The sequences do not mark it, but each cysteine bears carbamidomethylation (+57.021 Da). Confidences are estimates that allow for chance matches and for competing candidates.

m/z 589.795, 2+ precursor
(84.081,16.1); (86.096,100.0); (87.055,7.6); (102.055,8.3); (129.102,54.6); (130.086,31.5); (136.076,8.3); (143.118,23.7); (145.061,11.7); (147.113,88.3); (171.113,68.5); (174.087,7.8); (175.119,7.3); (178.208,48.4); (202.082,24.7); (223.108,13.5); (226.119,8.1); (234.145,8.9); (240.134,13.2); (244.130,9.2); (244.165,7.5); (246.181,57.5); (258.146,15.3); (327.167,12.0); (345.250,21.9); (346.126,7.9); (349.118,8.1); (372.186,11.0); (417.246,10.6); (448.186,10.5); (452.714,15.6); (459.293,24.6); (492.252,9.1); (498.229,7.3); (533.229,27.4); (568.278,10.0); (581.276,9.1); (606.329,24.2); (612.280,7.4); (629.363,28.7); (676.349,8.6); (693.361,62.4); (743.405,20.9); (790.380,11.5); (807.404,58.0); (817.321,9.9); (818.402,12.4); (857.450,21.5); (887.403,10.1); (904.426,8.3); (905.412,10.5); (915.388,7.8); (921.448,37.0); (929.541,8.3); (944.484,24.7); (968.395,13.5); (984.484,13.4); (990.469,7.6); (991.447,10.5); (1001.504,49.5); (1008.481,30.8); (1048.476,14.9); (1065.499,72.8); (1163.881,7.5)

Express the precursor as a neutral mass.
The value is 1177.575 Da, the product of (m/z − 1.00728) and 2.

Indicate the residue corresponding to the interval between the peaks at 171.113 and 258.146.
The spacing of 87.033 matches serine (S), whose residue mass is 87.032.

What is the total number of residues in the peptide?
It contains 11 residues.

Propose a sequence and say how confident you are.
LGSNNSM(ox)NVVK 99%

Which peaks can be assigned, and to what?
m/z 84.081: immonium K-NH3
m/z 86.096: immonium L/I
m/z 87.055: immonium N
m/z 129.102: y1-H2O
m/z 130.086: y1-NH3
m/z 143.118: a2
m/z 145.061: GS internal
m/z 147.113: y1
m/z 171.113: b2
m/z 174.087: SN-CO internal
m/z 202.082: SN internal
m/z 240.134: b3-H2O
m/z 246.181: y2
m/z 258.146: b3
m/z 345.250: y3
m/z 349.118: NSM(ox) internal
m/z 372.186: b4
m/z 448.186: SM(ox)NV internal
m/z 452.714: y8-NH3++
m/z 459.293: y4
m/z 606.329: y5
m/z 629.363: y6-CH4SO
m/z 693.361: y6
m/z 743.405: y7-CH4SO
m/z 790.380: y7-NH3
m/z 807.404: y7
m/z 817.321: b8-NH3
m/z 857.450: y8-CH4SO
m/z 904.426: y8-NH3
m/z 921.448: y8
m/z 944.484: y9-CH4SO
m/z 990.469: y9-H2O
m/z 991.447: y9-NH3
m/z 1001.504: y10-CH4SO
m/z 1008.481: y9
m/z 1048.476: y10-NH3
m/z 1065.499: y10

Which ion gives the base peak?
For m/z 86.096, the assignment is immonium L/I: the immonium ion of leucine or isoleucine.

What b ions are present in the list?
b2, b3 and b4.

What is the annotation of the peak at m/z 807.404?
m/z 807.404 corresponds to y7, i.e. the last 7 residues (NSMNVVK), charge 1+.